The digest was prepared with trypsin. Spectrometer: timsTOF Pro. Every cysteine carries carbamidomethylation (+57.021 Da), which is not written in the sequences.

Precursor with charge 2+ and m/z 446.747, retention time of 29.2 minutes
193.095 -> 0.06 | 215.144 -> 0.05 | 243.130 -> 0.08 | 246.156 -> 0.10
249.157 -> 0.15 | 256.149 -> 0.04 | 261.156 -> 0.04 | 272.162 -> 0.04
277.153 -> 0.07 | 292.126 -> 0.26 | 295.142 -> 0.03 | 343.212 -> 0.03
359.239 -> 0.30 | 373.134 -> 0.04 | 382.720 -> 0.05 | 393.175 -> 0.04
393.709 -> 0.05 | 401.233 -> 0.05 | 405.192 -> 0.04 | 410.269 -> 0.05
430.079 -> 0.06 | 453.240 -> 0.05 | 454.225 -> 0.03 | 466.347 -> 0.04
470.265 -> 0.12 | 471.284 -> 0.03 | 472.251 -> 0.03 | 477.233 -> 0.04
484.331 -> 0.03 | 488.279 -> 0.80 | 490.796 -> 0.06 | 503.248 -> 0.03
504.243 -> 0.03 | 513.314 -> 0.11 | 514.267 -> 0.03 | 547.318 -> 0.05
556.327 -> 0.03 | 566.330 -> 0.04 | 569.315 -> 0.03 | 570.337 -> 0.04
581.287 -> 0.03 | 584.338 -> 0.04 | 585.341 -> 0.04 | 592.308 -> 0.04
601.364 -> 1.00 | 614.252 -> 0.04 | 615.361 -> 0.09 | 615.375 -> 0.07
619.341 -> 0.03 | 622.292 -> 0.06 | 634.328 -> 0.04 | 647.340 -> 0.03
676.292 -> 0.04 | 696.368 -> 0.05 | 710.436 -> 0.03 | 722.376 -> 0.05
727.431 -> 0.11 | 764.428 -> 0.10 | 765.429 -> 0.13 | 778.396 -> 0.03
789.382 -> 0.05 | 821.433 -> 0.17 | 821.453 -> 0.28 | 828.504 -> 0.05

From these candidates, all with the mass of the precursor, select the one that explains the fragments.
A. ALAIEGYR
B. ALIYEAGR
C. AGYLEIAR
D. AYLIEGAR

C. The matched b and y ions number 1 for A, 1 for B, 9 for C and 3 for D.

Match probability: 99%
Fragment ions: 601.364 is y_5 | 488.279 is y_4 | 359.239 is y_3 | 821.453 is y_7 | 292.126 is b_3 | 249.157 is int YL-28 | 470.265 is y_4-18 | 246.156 is y_2 | 764.428 is y_6 | 277.153 is int YL | 382.720 is y_6^2+ | 584.338 is y_5-17 | 619.341 is a_6 | 647.340 is b_6